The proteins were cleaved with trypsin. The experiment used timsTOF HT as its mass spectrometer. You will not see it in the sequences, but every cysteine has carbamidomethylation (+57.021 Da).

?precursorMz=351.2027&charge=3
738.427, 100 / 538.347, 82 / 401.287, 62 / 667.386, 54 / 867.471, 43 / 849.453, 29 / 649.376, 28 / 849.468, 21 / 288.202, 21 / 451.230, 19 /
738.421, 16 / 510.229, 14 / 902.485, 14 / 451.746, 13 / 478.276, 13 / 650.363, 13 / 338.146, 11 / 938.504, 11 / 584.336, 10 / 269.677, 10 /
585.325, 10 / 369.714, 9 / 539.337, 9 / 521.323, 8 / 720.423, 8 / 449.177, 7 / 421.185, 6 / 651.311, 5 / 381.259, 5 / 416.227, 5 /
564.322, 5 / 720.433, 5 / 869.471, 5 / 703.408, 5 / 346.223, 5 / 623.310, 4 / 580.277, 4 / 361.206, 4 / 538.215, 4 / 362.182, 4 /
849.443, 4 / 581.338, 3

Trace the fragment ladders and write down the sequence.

Given a precursor m/z of 351.2027 and a charge of 3+, the neutral mass equals 1050.586 Da.

y ions read from the C-terminal end; the starting point is water plus a proton (19.018):
y2 288.202: +269.184 = a gap, perhaps L/I + R
y3 401.287: +113.085 = L/I
y4 538.347: +137.060 = H
y5 667.386: +129.039 = E
y6 738.427: +71.041 = A
y7 867.471: +129.044 = E
y8 938.504: +71.033 = A
Gap between the last y ion and the whole peptide (MH+): 113.09 = L/I

What the steps support is LAEAEHL<gap 269.184>; they leave the rest open. L is written for L/I.

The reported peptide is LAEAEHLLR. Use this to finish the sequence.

- LR: calculated 269.185, observed 269.184
Total: 1050.582 Da calculated, 1050.586 Da from the precursor.

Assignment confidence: firm, 99%
Interpreted peaks:
m/z 738.427: y6+
m/z 538.347: y4+
m/z 401.287: y3+
m/z 667.386: y5+
m/z 867.471: y7+
m/z 849.453: y7-H2O+
m/z 649.376: y5-H2O+
m/z 288.202: y2+
m/z 451.230: int AEHL
m/z 650.363: y5-NH3+
m/z 338.146: int AEH
m/z 938.504: y8+
m/z 269.677: y4++
m/z 369.714: y6++
m/z 521.323: y4-NH3+
m/z 720.423: y6-H2O+
m/z 651.311: b6+
m/z 361.206: y6-NH3++